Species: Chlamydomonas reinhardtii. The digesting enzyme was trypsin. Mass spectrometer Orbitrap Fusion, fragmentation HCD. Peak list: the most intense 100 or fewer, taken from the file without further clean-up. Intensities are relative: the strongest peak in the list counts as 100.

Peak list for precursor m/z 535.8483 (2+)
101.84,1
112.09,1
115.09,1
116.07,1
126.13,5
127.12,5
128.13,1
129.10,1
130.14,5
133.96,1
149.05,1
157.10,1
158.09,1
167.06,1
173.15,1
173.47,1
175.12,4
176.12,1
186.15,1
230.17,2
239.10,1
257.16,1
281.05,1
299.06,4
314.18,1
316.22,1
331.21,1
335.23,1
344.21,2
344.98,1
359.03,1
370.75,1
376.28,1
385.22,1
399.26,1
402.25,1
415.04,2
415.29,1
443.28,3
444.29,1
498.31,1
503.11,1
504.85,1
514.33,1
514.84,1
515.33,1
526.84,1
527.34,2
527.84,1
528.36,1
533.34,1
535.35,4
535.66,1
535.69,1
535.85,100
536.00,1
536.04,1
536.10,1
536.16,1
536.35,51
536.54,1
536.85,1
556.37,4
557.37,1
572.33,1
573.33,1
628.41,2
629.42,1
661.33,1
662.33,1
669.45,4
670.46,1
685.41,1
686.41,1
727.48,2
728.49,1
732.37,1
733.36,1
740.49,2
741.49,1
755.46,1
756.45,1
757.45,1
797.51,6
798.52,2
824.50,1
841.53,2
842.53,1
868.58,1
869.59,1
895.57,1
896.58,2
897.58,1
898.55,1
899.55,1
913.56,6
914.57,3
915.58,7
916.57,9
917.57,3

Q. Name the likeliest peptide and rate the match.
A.
- [+229.1629]-NVILAGVR | 0.99

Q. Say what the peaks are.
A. 112.09 is immonium R-NH3 | 126.13 is tag reporter | 127.12 is tag reporter | 128.13 is tag reporter | 129.10 is GV-CO internal | 130.14 is tag reporter | 157.10 is GV internal | 158.09 is y1-NH3 | 175.12 is y1 | 176.12 is y1 13C | 230.17 is whole tag | 257.16 is y2-NH3 | 314.18 is y3-NH3 | 316.22 is a1 | 331.21 is y3 | 344.21 is b1 | 385.22 is y4-NH3 | 402.25 is y4 | 415.29 is a2 | 443.28 is b2 | 444.29 is b2 13C | 498.31 is y5-NH3 | 515.33 is y5 | 526.84 is precursor-H2O^2 | 527.34 is precursor-NH3^2 | 527.84 is precursor-NH3^2 13C | 535.85 is precursor^2 | 556.37 is b3 | 557.37 is b3 13C | 628.41 is y6 | 629.42 is y6 13C | 669.45 is b4 | 670.46 is b4 13C | 727.48 is y7 | 728.49 is y7 13C | 740.49 is b5 | 741.49 is b5 13C | 797.51 is b6 | 798.52 is b6 13C | 868.58 is a7 | 869.59 is a7 13C | 896.58 is b7 | 897.58 is b7 13C

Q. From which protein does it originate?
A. E1 ubiquitin-activating enzyme (CHLRE_09g386400v5, A8J1C1), residues 76 to 83.